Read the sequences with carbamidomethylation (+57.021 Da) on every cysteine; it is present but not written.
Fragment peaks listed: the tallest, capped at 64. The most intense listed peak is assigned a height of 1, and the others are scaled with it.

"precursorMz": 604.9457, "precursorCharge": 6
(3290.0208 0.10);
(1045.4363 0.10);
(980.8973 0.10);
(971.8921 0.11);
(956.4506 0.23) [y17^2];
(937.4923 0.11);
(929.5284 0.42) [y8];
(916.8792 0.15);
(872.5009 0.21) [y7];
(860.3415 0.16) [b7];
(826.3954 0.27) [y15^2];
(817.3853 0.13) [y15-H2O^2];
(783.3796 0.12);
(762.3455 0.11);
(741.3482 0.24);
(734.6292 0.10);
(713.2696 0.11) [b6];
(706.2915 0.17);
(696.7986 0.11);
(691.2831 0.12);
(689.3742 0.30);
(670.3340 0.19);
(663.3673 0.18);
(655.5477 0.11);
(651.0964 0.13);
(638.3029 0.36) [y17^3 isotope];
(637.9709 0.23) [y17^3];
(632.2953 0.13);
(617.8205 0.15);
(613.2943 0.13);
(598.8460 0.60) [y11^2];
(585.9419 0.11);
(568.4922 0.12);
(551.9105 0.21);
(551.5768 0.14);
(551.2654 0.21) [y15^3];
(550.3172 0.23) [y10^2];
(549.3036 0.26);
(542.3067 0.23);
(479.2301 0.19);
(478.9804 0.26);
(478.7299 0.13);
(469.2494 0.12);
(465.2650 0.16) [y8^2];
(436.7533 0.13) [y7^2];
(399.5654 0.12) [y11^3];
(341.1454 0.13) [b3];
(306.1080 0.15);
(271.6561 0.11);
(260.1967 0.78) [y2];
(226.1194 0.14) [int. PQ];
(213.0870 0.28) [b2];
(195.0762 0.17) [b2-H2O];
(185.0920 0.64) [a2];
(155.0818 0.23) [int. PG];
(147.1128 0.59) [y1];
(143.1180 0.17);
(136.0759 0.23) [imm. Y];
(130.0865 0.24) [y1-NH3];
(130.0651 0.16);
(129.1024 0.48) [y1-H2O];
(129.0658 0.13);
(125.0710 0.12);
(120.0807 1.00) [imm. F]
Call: DPQQEDFLQGRMPGNPYSSNEPGIGPLMRDIK plus a calcium ion in place of two protons (+37.947 Da), site not determined
P(correct): 0.40
Next best: something unlisted (0.60)
Neutral mass: 3623.631 Da

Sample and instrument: Enzyme used for proteolysis: trypsin. Recorded with HCD fragmentation (instrument: Orbitrap Exploris 480).